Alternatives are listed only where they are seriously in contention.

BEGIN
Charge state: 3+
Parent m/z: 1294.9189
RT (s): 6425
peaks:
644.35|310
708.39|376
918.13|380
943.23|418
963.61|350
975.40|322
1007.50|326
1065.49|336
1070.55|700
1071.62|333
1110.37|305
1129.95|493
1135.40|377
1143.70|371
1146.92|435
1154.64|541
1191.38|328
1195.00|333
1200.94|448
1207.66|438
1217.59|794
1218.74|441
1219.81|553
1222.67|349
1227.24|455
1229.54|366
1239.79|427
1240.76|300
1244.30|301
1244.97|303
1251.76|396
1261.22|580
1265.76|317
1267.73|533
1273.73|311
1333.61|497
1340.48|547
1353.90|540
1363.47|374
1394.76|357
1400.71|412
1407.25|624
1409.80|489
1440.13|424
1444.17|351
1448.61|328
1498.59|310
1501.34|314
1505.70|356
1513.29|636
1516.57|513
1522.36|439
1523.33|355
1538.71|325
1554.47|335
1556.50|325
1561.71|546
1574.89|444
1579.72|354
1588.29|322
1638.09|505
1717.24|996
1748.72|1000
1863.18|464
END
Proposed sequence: [+304.2071]-C[+57.0215]AVSDVEM[+15.9949]QEHYDEFFEEVFTEMEEK[+304.2071] via the M+1 peak 0.35 or none of these 0.65
What each peak is: 1070.55 = y6, 1217.59 = y7, 1574.89 = y10, 1065.49 = b7, 1340.48 = b9, 943.23 = b13 2+, 1007.50 = b14 2+, 1154.64 = b16 2+, 1071.62 = y6 13C, 1218.74 = y7 13C

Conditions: organism=Homo sapiens. Sample details: material: retina (macular punch inferior to fovea); mixed in multiplex: post-mortem interval 12 h and 18 h, 7 donors; fraction: high pH fraction 20% acetonitrile. The peptides come from proteins digested with trypsin. Peptides were fragmented with CID and the spectra were recorded on Orbitrap Eclipse. Fragment tolerance: 0.5 m/z.